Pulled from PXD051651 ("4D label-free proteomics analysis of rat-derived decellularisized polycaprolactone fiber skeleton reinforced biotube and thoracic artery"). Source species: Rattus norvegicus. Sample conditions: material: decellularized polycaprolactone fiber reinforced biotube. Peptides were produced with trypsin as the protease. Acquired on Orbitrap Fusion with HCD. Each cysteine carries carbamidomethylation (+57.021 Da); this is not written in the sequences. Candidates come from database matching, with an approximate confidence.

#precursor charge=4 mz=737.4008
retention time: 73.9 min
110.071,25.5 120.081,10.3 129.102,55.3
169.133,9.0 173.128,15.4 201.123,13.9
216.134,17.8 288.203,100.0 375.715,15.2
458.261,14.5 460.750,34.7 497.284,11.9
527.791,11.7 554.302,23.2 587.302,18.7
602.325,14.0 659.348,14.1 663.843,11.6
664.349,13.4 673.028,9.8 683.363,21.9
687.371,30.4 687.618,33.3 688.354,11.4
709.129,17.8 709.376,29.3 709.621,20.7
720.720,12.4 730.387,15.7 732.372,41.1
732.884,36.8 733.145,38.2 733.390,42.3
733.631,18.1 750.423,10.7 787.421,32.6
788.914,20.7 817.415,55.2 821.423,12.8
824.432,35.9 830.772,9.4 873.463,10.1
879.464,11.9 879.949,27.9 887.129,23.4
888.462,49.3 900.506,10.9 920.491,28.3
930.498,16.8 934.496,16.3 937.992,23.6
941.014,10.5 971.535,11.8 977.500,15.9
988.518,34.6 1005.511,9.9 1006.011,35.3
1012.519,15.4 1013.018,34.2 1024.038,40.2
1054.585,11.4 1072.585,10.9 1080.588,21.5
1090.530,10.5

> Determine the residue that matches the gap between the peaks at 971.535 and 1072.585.
Peak-to-peak difference 101.050; matches threonine (T), residue mass 101.048.

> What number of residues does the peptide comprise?
27 residues.

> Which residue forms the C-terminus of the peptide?
Arginine, written R.

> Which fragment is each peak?
110.071: imm. H; 173.128: a2+; 201.123: b2+; 216.134: internal SK; 288.203: y2+; 458.261: b4+; 527.791: b10-H2O++; 587.302: b5+; 602.325: y5+; 659.348: y18+++; 663.843: y12++; 664.349: y12++ isotope; 673.028: b19+++; 687.371: y25++++; 687.618: y25++++ isotope; 688.354: b6+; 709.129: y26++++; 709.376: y26++++ isotope; 709.621: y26++++ 2nd isotope; 720.720: y20+++; 730.387: y6+; 732.372: y13++; 733.145: parent-NH3++++; 733.390: parent-NH3++++ isotope; 787.421: b7+; 788.914: y14++; 817.415: y7+; 824.432: y15++; 873.463: y24+++; 879.464: y16-H2O++; 879.949: y16-NH3++; 887.129: b25+++; 888.462: y16++; 900.506: b8+; 930.498: y8+; 937.992: y17++; 971.535: b9+; 988.518: y18++; 1024.038: y19++; 1054.585: b10-H2O+; 1072.585: b10+; 1080.588: y20++

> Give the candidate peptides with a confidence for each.
LSKEETVLATVQALHTASHLSQQADLR
Estimated probability: 90%
Runners-up: -